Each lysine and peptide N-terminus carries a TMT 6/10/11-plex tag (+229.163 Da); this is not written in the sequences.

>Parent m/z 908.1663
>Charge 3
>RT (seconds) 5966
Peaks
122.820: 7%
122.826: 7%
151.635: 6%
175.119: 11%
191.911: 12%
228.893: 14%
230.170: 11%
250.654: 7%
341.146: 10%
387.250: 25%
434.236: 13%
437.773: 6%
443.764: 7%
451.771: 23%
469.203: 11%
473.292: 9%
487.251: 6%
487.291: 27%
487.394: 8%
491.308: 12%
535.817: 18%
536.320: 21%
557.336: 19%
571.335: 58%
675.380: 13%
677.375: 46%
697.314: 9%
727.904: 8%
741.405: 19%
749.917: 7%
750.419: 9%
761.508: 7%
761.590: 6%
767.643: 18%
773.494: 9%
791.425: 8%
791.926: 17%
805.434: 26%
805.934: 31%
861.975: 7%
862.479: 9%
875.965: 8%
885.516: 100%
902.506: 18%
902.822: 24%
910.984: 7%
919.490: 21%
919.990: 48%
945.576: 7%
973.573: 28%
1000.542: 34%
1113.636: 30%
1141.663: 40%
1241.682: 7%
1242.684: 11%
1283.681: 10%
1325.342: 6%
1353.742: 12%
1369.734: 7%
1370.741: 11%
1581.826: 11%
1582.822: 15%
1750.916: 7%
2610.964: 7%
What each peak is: 175.119 (y1 +R); 434.236 (y4 +AST); 675.380 (y6 +QI); 885.516 (y8 +PI); 1000.542 (y9 +D); 1113.636 (y10 +L); 1241.682 (y11 +Q); 1369.734 (y12 +Q); 1581.826 (y14 +PD); 910.984 (y17 2+ +APA); 773.494 (b3 +AKD); 387.250 (b3 2+); 451.771 (b4 2+ +E); 973.573 (b5 +A); 487.291 (b5 2+); 535.817 (b6 2+ +P); 1141.663 (b7 +A); 571.335 (b7 2+); 1353.742 (b9 +PD); 677.375 (b9 2+); 741.405 (b10 2+ +Q); 805.434 (b11 2+ +Q); 861.975 (b12 2+ +L); 919.490 (b13 2+ +D); 945.576 (a5); 341.146 (int. PDQ); 469.203 (int. PDQQ); 473.292 (int. KD); 697.314 (int. PDQQLD); 230.170 (intact tag); 536.320 (b6 2+ M+1); 805.934 (b11 2+ M+1); 862.479 (b12 2+ M+1); 1370.741 (y12 M+1); 1582.822 (y14 M+1)
Peptide call: AKDEAPAPDQQLDPIQIASTR
Posterior probability: 99%
PTMs: only the fixed ones
Molecular formula: C112[13C]8H198N30[15N]2O39
Error: +2.5 ppm
Share of listed intensity explained: 69%
Backbone bonds with an ion: 13 of 20
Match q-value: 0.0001
Measured neutral mass: 2721.477 Da

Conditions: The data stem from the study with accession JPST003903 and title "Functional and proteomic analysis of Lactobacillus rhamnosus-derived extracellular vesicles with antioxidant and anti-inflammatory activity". In terms of species, the sample is from Lacticaseibacillus rhamnosus. Conditions of this sample: strain: BS-Pro-8 (KCTC 15876BP); material: bacterial vesicles (extracellular vesicles and cell-derived vesicles, pooled); method: TMT 6-plex, nano-LC C18, Orbitrap Exploris 480; tmt channels: extracellular vesicles and cell-derived vesicles. Proteolysis was carried out with trypsin. Note that fragmentation was by HCD.